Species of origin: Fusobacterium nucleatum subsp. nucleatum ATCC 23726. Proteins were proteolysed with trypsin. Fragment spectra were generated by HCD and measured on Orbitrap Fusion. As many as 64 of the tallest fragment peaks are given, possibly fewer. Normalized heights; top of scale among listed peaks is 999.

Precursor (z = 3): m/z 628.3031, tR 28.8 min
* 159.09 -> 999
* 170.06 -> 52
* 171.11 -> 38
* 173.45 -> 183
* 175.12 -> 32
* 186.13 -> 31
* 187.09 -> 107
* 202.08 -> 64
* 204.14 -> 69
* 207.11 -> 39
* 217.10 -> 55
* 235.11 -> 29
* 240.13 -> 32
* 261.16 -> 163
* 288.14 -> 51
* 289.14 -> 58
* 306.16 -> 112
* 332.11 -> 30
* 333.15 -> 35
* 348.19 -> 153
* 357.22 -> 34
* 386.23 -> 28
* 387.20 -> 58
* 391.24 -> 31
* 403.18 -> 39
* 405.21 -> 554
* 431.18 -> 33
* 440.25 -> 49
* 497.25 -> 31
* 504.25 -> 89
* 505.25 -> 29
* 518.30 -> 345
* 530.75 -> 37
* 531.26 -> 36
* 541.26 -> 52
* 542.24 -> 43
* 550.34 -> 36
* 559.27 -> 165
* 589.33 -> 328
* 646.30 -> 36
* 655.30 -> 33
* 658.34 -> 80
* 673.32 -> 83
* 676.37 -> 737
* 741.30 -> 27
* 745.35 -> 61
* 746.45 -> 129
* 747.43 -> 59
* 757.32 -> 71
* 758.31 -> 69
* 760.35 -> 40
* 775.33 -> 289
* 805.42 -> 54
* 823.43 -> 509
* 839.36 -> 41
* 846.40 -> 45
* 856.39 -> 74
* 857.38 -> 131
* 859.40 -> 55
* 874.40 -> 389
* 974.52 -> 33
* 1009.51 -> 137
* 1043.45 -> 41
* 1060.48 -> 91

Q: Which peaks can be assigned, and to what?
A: y(2)+ +GK (204.14), y(3)+ +G (261.16), y(4)+ +S (348.19), y(5)+ +G (405.21), y(6)+ +I (518.30), y(7)+ +A (589.33), y(8)+ +S (676.37), y(9)+ +F (823.43), y(10)+ +W (1009.51), b(2)+ +NS (202.08), b(7)+ (775.33), b(8)+ +V (874.40), b(9)+ +W (1060.48), b(9)++ (530.75), y(2)-H2O+ (186.13), y(5)-H2O+ (387.20), y(9)-H2O+ (805.42), b(7)-H2O+ (757.32), b(7)-NH3+ (758.31), b(8)-H2O+ (856.39), b(8)-NH3+ (857.38), b(9)-NH3+ (1043.45), a(8)+ (846.40), internal IG (171.11), internal FS-CO (207.11), internal FS (235.11), internal DSE (332.11), W immonium (159.09)

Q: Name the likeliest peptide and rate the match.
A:
#1 NSNKDSEVWFSAIGSGGK: high, 99%

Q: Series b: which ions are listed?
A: b2, b7, b8 and b9.

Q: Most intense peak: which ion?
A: That peak, m/z 159.09, is W immonium: the immonium ion of tryptophan.

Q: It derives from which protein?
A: Autotransporter beta-domain protein (HMPREF0397_2106, D5RFX1), residues 113 to 130.